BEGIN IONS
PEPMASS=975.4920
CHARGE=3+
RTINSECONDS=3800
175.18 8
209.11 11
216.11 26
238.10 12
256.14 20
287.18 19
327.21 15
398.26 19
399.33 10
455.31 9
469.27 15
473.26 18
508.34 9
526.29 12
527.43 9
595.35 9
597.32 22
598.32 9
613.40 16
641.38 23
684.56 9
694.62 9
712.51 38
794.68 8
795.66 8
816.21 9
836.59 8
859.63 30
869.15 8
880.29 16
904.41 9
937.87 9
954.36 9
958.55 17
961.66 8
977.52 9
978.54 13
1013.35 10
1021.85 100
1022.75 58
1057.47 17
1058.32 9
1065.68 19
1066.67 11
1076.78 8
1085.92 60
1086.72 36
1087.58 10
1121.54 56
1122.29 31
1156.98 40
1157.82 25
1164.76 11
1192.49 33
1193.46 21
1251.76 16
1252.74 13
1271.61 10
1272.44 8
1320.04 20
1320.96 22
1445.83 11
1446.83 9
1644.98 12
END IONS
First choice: SQAPSAAAAGAPASAAGAAGHSVSAASLQGLYR
P(correct): 0.99
Mods: none
Mass error: +0.2 ppm
Intensity explained: 50%
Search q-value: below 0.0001
Precursor neutral mass: 2923.454 Da
Residues the ladder does not order: S1-Q2, S5-A6, P12-A13, S14-A16, G20-H21, S27-Q29, G30-Y32
Interpreted peaks:
y1 175.18
b2 216.11
b3 287.18
y4 508.34
b7-H2O 595.35
b7 613.40
b8 684.56
y16 2+ 794.68
y7 836.59
y20 2+ 937.87
y9-NH3 961.66
y9 978.54
y22 2+ 1021.85
y23 2+ 1057.47
y10 1065.68
y10 iso1 1066.67
y24-H2O 2+ 1076.78
y24 2+ 1085.92
y25 2+ or b14-NH3 1121.54
y26 2+ 1156.98
y11 1164.76
y27 2+ 1192.49
y12 1251.76
y12 iso1 1252.74
y29 2+ 1271.61
y30 2+ 1320.04
y14 1445.83
y14 iso1 1446.83
y17 1644.98

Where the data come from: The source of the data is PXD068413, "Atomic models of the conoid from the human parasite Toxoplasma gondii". In terms of species, the sample is from Toxoplasma gondii. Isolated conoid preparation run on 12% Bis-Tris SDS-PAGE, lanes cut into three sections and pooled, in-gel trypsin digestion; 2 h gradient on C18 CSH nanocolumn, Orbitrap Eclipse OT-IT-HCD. Protease used: trypsin. The spectra were recorded on Orbitrap Eclipse. Fragment masses are of low resolution, good to about 0.5 m/z.